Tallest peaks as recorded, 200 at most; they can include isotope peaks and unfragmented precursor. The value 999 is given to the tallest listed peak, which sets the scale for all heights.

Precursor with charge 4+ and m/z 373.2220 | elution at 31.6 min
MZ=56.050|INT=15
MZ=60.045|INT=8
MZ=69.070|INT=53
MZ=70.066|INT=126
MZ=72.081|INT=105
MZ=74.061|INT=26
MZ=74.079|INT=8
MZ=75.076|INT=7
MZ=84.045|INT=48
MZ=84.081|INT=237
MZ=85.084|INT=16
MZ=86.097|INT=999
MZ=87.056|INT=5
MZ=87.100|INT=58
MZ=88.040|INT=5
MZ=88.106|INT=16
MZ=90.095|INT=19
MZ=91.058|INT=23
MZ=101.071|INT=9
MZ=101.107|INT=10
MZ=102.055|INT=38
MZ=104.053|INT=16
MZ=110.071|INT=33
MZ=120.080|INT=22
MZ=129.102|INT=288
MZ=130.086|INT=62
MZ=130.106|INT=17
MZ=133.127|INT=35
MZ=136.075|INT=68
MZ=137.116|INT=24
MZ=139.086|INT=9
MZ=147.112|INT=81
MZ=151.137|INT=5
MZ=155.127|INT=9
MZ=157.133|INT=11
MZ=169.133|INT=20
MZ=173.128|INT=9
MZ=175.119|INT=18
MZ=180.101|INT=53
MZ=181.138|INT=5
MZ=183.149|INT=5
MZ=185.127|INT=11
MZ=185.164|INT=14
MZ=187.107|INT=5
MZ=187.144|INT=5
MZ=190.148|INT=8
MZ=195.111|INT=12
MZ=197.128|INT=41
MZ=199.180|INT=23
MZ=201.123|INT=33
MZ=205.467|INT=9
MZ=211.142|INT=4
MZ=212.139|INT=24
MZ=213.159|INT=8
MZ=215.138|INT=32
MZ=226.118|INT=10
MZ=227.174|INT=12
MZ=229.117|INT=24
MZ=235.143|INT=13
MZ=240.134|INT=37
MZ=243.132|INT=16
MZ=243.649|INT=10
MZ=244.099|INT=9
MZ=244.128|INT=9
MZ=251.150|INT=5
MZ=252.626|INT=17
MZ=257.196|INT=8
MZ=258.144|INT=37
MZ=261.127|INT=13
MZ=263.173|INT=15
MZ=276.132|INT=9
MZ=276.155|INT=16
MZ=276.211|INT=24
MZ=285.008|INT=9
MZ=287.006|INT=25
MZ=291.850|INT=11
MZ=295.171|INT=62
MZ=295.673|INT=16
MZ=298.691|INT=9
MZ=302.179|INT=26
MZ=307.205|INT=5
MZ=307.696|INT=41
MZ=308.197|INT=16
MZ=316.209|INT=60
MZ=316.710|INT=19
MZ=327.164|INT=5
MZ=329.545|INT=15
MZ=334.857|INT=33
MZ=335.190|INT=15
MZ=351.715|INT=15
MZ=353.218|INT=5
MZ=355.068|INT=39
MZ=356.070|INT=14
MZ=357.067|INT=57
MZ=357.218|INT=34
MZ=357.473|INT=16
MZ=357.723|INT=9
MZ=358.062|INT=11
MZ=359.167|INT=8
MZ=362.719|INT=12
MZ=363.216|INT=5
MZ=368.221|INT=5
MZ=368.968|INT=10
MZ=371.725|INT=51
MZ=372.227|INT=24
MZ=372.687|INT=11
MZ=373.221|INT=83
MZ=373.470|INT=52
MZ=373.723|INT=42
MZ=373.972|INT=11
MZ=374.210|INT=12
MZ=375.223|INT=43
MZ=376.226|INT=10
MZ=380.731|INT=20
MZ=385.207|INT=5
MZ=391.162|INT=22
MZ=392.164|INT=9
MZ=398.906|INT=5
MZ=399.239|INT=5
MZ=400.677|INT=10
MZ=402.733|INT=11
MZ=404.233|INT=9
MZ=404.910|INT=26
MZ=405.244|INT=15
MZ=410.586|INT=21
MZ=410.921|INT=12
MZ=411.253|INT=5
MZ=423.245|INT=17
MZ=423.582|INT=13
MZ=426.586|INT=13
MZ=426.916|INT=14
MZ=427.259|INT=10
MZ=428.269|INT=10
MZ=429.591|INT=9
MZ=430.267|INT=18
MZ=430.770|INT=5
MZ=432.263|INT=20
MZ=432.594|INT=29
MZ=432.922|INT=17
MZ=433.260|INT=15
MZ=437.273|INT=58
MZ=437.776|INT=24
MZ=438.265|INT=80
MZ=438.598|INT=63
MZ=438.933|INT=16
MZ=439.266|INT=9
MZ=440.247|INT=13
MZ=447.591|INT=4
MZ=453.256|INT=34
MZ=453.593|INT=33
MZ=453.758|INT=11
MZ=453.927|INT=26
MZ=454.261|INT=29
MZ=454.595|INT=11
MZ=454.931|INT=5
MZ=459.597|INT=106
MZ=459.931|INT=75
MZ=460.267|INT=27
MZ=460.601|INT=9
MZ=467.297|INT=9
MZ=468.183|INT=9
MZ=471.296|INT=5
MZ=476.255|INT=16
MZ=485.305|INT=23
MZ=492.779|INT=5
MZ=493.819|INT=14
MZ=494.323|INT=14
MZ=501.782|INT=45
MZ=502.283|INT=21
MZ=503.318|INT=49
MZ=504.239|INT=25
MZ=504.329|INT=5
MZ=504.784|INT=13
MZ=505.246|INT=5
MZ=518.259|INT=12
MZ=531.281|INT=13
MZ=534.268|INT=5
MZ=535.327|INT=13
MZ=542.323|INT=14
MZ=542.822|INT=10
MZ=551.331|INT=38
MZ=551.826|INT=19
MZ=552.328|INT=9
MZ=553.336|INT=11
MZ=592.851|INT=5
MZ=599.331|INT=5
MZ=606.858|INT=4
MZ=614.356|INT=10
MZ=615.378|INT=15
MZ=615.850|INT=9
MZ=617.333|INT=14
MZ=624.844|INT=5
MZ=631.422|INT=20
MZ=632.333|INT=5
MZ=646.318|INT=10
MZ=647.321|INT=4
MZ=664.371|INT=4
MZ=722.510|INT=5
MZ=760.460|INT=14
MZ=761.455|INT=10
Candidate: IM(+15.99)KDILEKKVEK
Confidence in the match: 99%
Modified residues: oxidation on M2 | Monoisotopic mass: 1488.8586 Da | Precursor mass error: +0.2 ppm | Protein match: Heat shock protein HSP 90-alpha (HSP90AA1, P07900) | Position in protein: 574-585 | Measured neutral mass: 1488.859 Da
Explained peaks: y(1) 147.112, y(1)(2+) 74.061, y(2) 276.155, y(3) 375.223, y(4) 503.318, y(5) 631.422, y(5)(2+) 316.209, y(5)(3+) 211.142, y(6) 760.460, y(6)(2+) 380.731, y(7)(2+) 437.273, y(7)(3+) 291.850, y(8)(2+) 493.819, y(8)(3+) 329.545, y(9)(2+) 551.331, y(10)(2+) 615.378, y(10)(3+) 410.586, y(11)(3+) 459.597, b(2) 261.127, b(3)(2+) 195.111, b(4) 504.239, b(4)(2+) 252.626, b(5) 617.333, y(1)-H2O 129.102, y(1)-NH3 130.086, y(2)-H2O 258.144, y(3)-H2O 357.218, y(4)-H2O 485.305, y(4)-NH3(2+) 243.649, y(5)-H2O(2+) 307.205, y(5)-NH3(2+) 307.696, y(7)-H2O(2+) 428.269, y(9)-H2O(2+) 542.323, y(10)-NH3(2+) 606.858, b(2)-CH4SO 197.128, b(4)-CH4SO 440.247, b(5)-CH4SO 553.336, b(5)-H2O 599.331, a(4) 476.255, precursor-NH3(4+) 368.968, precursor(4+) 373.221, internal IL-CO 199.180, internal DI-CO 201.123, internal LE-CO 215.138, internal IL 227.174, internal DI 229.117, internal LE 243.132, internal KD 244.128, internal KK 257.196, internal M(+15.99)KD 391.162, imm. V 72.081, imm. E-H2O 84.045, imm. K-NH3 84.081, imm. L/I 86.097, imm. D 88.040, imm. K 101.107, imm. E 102.055, imm. M 104.053, imm. K-NH3 13C 85.084, imm. L/I 13C 87.100, y(1)-H2O 13C 130.106, y(5)-NH3(2+) 13C 308.197, y(5)(2+) 13C 316.710, precursor(4+) 13C 373.470, precursor(4+) 13C2 373.723, precursor(4+) 13C3 373.972, y(3) 13C 376.226, internal M(+15.99)KD 13C 392.164, y(10)(3+) 13C 410.921, y(10)(3+) 13C2 411.253, y(7)(2+) 13C 437.776, y(11)(3+) 13C 459.931, y(11)(3+) 13C2 460.267, y(11)(3+) 13C3 460.601, y(8)(2+) 13C 494.323, b(4) 13C 505.246, y(9)-H2O(2+) 13C 542.822

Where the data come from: Derived from Homo sapiens. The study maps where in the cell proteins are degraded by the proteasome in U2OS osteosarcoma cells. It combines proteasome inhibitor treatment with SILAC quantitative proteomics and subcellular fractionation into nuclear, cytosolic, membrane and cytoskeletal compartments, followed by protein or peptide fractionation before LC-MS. Enzyme used for proteolysis: trypsin. MS/MS fragmentation: HCD.